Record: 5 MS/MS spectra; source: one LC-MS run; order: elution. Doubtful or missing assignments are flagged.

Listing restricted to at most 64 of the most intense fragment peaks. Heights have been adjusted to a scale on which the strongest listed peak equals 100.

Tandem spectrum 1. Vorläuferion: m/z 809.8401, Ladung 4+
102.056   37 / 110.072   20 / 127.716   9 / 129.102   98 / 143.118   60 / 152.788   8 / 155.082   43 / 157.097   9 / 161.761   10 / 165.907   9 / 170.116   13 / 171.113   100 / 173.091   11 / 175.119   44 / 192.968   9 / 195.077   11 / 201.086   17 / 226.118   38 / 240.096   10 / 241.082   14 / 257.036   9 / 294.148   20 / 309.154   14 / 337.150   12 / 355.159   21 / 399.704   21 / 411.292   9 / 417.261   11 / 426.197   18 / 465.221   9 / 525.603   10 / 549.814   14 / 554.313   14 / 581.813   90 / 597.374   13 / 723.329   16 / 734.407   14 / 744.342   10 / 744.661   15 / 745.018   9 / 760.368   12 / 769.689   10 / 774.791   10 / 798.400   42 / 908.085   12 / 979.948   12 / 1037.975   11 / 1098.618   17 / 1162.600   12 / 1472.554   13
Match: VAEPGAEATS(ph)STGEES(ph)GSEHPPAVPM(ox)HNKR picked at isotope +1
Chance of being right: 10%
Close rivals: VAEPGAEATSS(ph)TGEES(ph)GSEHPPAVPM(ox)HNKR picked at isotope +1, 5%; VAEPGAEATSSTGEES(ph)GS(ph)EHPPAVPM(ox)HNKR picked at isotope +1, 5%; VAEPGAEATS(ph)STGEESGS(ph)EHPPAVPM(ox)HNKR picked at isotope +1, 5%; something else, 75%
Assigned peaks (first sequence):
102.056   37 Imm-E / 110.072   20 Imm-H / 127.716   9 ? / 129.102   98 ? / 143.118   60 a(2) / 152.788   8 ? / 155.082   43 ? / 157.097   9 ? / 161.761   10 ? / 165.907   9 ? / 170.116   13 ? / 171.113   100 b(2) / 173.091   11 ? / 175.119   44 y(1) / 192.968   9 ? / 195.077   11 ? / 201.086   17 ? / 226.118   38 PGA internal / 240.096   10 ? / 241.082   14 ? / 257.036   9 ? / 294.148   20 ? / 309.154   14 ? / 337.150   12 ? / 355.159   21 AEPG internal / 399.704   21 y(6)^2+ / 411.292   9 ? / 417.261   11 y(3) / 426.197   18 PGAEA internal / 465.221   9 ? / 525.603   10 ? / 549.814   14 y(10)-CH4SO^2+ / 554.313   14 y(4) / 581.813   90 y(10)^2+ / 597.374   13 ? / 723.329   16 ? / 734.407   14 y(6)-CH4SO / 744.342   10 ? / 744.661   15 ? / 745.018   9 ? / 760.368   12 ? / 769.689   10 ? / 774.791   10 ? / 798.400   42 y(6) / 908.085   12 ? / 979.948   12 ? / 1037.975   11 ? / 1098.618   17 y(10)-CH4SO / 1162.600   12 y(10) / 1472.554   13 ?

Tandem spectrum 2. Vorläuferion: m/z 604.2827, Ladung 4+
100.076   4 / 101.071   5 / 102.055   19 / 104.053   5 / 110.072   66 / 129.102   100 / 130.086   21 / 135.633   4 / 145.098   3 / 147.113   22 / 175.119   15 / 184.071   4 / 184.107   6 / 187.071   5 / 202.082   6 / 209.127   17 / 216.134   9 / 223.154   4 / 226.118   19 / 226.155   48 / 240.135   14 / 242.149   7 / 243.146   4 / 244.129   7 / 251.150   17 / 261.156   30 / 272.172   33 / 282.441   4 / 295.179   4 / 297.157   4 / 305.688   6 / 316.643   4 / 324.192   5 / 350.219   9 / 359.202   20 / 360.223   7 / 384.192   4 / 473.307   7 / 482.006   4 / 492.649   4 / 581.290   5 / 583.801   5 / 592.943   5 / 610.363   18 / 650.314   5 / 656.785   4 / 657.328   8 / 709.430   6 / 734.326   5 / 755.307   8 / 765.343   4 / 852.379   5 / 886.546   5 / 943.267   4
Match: KPS(ph)GLNGEASKS(ph)QEMVHLVNK picked at isotope +1
Chance of being right: 60%
Close rivals: KPSGLNGEAS(ph)KS(ph)QEMVHLVNK picked at isotope +1, 25%; KPS(ph)GLNGEAS(ph)KSQEMVHLVNK picked at isotope +1, 5%
Assigned peaks (first sequence):
100.076   4 ? / 101.071   5 Imm-Q / 102.055   19 Imm-E / 104.053   5 Imm-M / 110.072   66 Imm-H / 129.102   100 y(1)-H2O / 130.086   21 y(1)-NH3 / 135.633   4 ? / 145.098   3 ? / 147.113   22 y(1) / 175.119   15 ? / 184.071   4 ? / 184.107   6 ? / 187.071   5 GE internal / 202.082   6 ? / 209.127   17 b(2)-NH3 / 216.134   9 SK internal / 223.154   4 HL-CO internal / 226.118   19 ? / 226.155   48 b(2) / 240.135   14 ? / 242.149   7 ? / 243.146   4 y(2)-H2O / 244.129   7 y(2)-NH3 / 251.150   17 HL internal / 261.156   30 y(2) / 272.172   33 ? / 282.441   4 ? / 295.179   4 b(3)-H3PO4 / 297.157   4 ? / 305.688   6 y(5)^2+ / 316.643   4 ? / 324.192   5 ? / 350.219   9 VHL internal / 359.202   20 ? / 360.223   7 y(3) / 384.192   4 ? / 473.307   7 y(4) / 482.006   4 ? / 492.649   4 ? / 581.290   5 ? / 583.801   5 y(10)-H3PO4^2+ / 592.943   5 ? / 610.363   18 y(5) / 650.314   5 ? / 656.785   4 ? / 657.328   8 ? / 709.430   6 y(6) / 734.326   5 b(7) / 755.307   8 ? / 765.343   4 ? / 852.379   5 ? / 886.546   5 ? / 943.267   4 ?

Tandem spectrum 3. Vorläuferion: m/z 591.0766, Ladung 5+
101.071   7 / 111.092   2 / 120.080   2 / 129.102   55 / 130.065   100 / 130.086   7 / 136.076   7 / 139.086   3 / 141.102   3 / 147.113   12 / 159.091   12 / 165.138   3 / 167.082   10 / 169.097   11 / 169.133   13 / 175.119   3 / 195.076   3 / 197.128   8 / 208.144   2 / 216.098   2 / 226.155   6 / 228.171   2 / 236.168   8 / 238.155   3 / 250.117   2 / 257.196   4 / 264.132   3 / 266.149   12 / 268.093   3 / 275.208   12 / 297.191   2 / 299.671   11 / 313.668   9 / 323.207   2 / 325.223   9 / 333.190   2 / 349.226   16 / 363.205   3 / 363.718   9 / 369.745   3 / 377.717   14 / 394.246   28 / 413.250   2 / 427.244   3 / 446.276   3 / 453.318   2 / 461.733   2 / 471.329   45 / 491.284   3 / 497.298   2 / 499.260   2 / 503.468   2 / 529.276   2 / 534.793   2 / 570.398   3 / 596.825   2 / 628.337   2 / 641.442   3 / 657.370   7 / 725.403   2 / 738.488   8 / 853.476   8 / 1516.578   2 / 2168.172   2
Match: KPPAPPS(ph)PVQSQS(ph)PSTNWS(ph)PAVPVKK
Chance of being right: 65%
Close rivals: KPPAPPS(ph)PVQSQSPS(ph)TNWS(ph)PAVPVKK, 15%; KPPAPPS(ph)PVQSQSPST(ph)NWS(ph)PAVPVKK, 10%
Assigned peaks (first sequence):
101.071   7 Imm-Q / 111.092   2 ? / 120.080   2 ? / 129.102   55 y(1)-H2O / 130.065   100 ? / 130.086   7 y(1)-NH3 / 136.076   7 ? / 139.086   3 ? / 141.102   3 ? / 147.113   12 y(1) / 159.091   12 Imm-W / 165.138   3 ? / 167.082   10 ? / 169.097   11 ? / 169.133   13 ? / 175.119   3 ? / 195.076   3 ? / 197.128   8 ? / 208.144   2 b(2)-H2O / 216.098   2 ? / 226.155   6 b(2) / 228.171   2 ? / 236.168   8 y(4)^2+ / 238.155   3 ? / 250.117   2 ? / 257.196   4 y(2)-H2O / 264.132   3 ? / 266.149   12 PPA internal / 268.093   3 ? / 275.208   12 y(2) / 297.191   2 ? / 299.671   11 ? / 313.668   9 ? / 323.207   2 b(3) / 325.223   9 PVK internal / 333.190   2 ? / 349.226   16 ? / 363.205   3 PPAP internal / 363.718   9 ? / 369.745   3 y(7)^2+ / 377.717   14 b(8)-H3PO4^2+ / 394.246   28 b(4) / 413.250   2 ? / 427.244   3 ? / 446.276   3 ? / 453.318   2 y(4)-H2O / 461.733   2 ? / 471.329   45 y(4) / 491.284   3 b(10)-H3PO4^2+ / 497.298   2 y(9)-H3PO4^2+ / 499.260   2 ? / 503.468   2 ? / 529.276   2 ? / 534.793   2 b(11)-H3PO4^2+ / 570.398   3 y(5) / 596.825   2 ? / 628.337   2 ? / 641.442   3 y(6) / 657.370   7 b(7)-H3PO4 / 725.403   2 ? / 738.488   8 y(7) / 853.476   8 ? / 1516.578   2 ? / 2168.172   2 ?

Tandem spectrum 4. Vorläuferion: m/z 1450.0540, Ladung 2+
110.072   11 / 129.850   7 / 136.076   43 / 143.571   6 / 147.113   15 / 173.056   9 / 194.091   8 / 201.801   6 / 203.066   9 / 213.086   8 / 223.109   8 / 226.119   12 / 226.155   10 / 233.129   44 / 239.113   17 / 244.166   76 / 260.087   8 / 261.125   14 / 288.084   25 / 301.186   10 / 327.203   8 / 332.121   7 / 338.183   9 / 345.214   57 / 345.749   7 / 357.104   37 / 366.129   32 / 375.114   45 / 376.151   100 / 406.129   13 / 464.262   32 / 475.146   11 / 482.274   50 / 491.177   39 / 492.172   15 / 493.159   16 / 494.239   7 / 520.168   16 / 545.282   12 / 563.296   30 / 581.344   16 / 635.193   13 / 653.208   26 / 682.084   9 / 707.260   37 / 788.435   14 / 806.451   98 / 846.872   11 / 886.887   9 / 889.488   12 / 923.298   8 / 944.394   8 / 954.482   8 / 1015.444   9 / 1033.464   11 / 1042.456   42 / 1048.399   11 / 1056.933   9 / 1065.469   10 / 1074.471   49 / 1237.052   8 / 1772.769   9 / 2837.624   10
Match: DGDSYDPYDFS(ph)DTEEEM(ox)PQVHTPK picked at isotope +1
Chance of being right: 50%
Close rivals: DGDSYDPYDFSDT(ph)EEEM(ox)PQVHTPK picked at isotope +1, 50%
Assigned peaks (first sequence):
110.072   11 Imm-H / 129.850   7 ? / 136.076   43 Imm-Y / 143.571   6 ? / 147.113   15 y(1) / 173.056   9 b(2) / 194.091   8 ? / 201.801   6 ? / 203.066   9 DS internal / 213.086   8 DP internal / 223.109   8 ? / 226.119   12 PQ internal / 226.155   10 y(2)-H2O / 233.129   44 PY-CO internal / 239.113   17 HT internal / 244.166   76 y(2) / 260.087   8 a(3) / 261.125   14 PY internal / 288.084   25 b(3) / 301.186   10 ? / 327.203   8 y(3)-H2O / 332.121   7 ? / 338.183   9 VHT internal / 345.214   57 y(3) / 345.749   7 ? / 357.104   37 b(4)-H2O / 366.129   32 DSY internal / 375.114   45 b(4) / 376.151   100 YDP internal / 406.129   13 EEM(ox) internal / 464.262   32 y(4)-H2O / 475.146   11 ? / 482.274   50 y(4) / 491.177   39 DPYD internal / 492.172   15 ? / 493.159   16 ? / 494.239   7 ? / 520.168   16 b(5)-H2O / 545.282   12 ? / 563.296   30 PQVHT internal / 581.344   16 y(5) / 635.193   13 b(6)-H2O / 653.208   26 b(6) / 682.084   9 ? / 707.260   37 ? / 788.435   14 y(7)-H2O / 806.451   98 y(7) / 846.872   11 ? / 886.887   9 y(15)-H3PO4^2+ / 889.488   12 y(8)-CH4SO / 923.298   8 ? / 944.394   8 y(16)-H3PO4^2+ / 954.482   8 ? / 1015.444   9 ? / 1033.464   11 ? / 1042.456   42 ? / 1048.399   11 ? / 1056.933   9 ? / 1065.469   10 ? / 1074.471   49 y(18)-H3PO4^2+ / 1237.052   8 ? / 1772.769   9 y(15)-H3PO4 / 2837.624   10 ?

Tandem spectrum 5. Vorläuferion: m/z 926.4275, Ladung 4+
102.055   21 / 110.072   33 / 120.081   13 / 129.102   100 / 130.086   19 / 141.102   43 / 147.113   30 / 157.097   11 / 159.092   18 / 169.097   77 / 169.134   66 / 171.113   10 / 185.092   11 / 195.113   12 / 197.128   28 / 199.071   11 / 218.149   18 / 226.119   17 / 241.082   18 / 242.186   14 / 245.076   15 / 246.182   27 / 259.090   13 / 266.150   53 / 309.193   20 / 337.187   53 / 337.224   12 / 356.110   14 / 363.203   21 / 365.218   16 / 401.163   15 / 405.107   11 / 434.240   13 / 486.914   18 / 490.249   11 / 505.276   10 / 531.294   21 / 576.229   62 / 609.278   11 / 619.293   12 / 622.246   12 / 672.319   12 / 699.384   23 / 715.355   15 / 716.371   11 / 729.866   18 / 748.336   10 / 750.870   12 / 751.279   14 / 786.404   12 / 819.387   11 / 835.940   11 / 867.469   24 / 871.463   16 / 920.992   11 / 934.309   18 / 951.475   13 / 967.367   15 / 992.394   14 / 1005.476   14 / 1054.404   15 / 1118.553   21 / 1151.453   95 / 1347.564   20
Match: KAEDLDFWLSTT(ph)PPPAPAPAPAPVPSTDEC(cam)EDAK picked at isotope +2
Chance of being right: 55%
Close rivals: KAEDLDFWLS(ph)TTPPPAPAPAPAPVPSTDEC(cam)EDAK picked at isotope +2, 20%; KAEDLDFWLST(ph)TPPPAPAPAPAPVPSTDEC(cam)EDAK picked at isotope +2, 15%
Assigned peaks (first sequence):
102.055   21 Imm-E / 110.072   33 ? / 120.081   13 Imm-F / 129.102   100 y(1)-H2O / 130.086   19 y(1)-NH3 / 141.102   43 ? / 147.113   30 y(1) / 157.097   11 ? / 159.092   18 Imm-W / 169.097   77 ? / 169.134   66 ? / 171.113   10 ? / 185.092   11 ? / 195.113   12 ? / 197.128   28 ? / 199.071   11 ? / 218.149   18 y(2) / 226.119   17 ? / 241.082   18 ? / 242.186   14 ? / 245.076   15 ? / 246.182   27 ? / 259.090   13 ? / 266.150   53 PPA internal / 309.193   20 ? / 337.187   53 PAPA internal / 337.224   12 ? / 356.110   14 ? / 363.203   21 PPPA internal / 365.218   16 PAPV internal / 401.163   15 ? / 405.107   11 DEC(cam) internal / 434.240   13 PPAPA internal / 486.914   18 ? / 490.249   11 ? / 505.276   10 PAPAPA internal / 531.294   21 PPPAPA internal / 576.229   62 y(10)^2+ / 609.278   11 ? / 619.293   12 ? / 622.246   12 y(5) / 672.319   12 b(6) / 699.384   23 ? / 715.355   15 ? / 716.371   11 ? / 729.866   18 ? / 748.336   10 ? / 750.870   12 ? / 751.279   14 ? / 786.404   12 ? / 819.387   11 b(7) / 835.940   11 ? / 867.469   24 ? / 871.463   16 ? / 920.992   11 ? / 934.309   18 ? / 951.475   13 ? / 967.367   15 y(8) / 992.394   14 ? / 1005.476   14 b(8) / 1054.404   15 y(9) / 1118.553   21 b(9) / 1151.453   95 y(10) / 1347.564   20 y(12)

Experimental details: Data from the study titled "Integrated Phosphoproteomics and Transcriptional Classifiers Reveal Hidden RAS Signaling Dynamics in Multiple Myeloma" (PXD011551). Sample origin: Homo sapiens. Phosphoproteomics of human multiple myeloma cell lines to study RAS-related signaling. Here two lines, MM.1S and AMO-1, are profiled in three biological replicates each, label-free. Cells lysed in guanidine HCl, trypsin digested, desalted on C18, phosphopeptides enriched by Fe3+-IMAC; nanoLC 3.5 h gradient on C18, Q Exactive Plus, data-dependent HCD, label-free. The digesting enzyme was trypsin. Spectra were acquired by HCD fragmentation; the instrument was Q Exactive Plus.